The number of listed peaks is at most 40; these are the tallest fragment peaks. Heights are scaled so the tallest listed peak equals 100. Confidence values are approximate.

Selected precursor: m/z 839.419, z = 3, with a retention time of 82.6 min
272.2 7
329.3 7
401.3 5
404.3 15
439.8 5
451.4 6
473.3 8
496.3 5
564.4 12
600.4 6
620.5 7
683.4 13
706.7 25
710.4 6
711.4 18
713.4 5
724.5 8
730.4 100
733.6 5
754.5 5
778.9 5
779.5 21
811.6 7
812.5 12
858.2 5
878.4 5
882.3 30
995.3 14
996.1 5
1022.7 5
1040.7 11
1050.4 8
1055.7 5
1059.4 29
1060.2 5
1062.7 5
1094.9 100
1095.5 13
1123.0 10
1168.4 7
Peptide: [iTRAQ8plex]-GFQQILAGDYDHLPEQAFY
Match confidence: 75%
Close rivals: other (prob. 25%)
Observed mass: 2515.235 Da
Fragment assignments: y2 at 329.3, b3-NH3 at 620.5, b5 at 878.4, b13++ at 882.3, b15++ at 995.3, b16++ at 1059.4, b7 at 1062.7, b17++ at 1094.9, b18++ at 1168.4

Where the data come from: The sample originates from Rattus rattus. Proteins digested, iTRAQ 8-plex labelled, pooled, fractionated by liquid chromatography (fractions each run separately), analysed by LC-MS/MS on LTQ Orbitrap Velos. Recorded for this sample: material: INS-1E insulinoma cells; strain: INS-1E. Protease for the digest: trypsin. Mass spectrometer: LTQ Orbitrap Velos. Fragmentation method: CID. Fragment m/z values are accurate only to about 0.5.